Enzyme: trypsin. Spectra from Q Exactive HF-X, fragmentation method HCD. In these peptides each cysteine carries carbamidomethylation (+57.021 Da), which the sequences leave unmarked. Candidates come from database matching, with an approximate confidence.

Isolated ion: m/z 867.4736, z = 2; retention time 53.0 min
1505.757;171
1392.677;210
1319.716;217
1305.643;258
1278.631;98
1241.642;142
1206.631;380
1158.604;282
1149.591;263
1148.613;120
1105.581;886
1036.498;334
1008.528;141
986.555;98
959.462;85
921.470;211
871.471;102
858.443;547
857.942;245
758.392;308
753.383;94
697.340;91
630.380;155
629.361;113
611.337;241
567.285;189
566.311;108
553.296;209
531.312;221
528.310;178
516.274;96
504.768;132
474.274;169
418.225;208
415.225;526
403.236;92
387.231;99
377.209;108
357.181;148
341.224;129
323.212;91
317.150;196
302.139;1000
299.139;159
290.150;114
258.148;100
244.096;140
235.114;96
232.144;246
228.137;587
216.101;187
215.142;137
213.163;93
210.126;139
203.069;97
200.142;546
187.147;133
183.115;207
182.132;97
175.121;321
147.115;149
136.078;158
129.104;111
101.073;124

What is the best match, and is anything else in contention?
SDVLLTPHIAFYTEK [0.99]

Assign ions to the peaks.
y1-H2O (129.104); immonium Y (136.078); y1 (147.115); b2 (203.069); y2-H2O (258.148); b3 (302.139); y3 (377.209); a4 (387.231); b4 (415.225); y8++ (504.768); b5 (528.310); y9++ (553.296); b6 (629.361); y7 (871.471); y8 (1008.528); y9 (1105.581); y10 (1206.631); y11 (1319.716)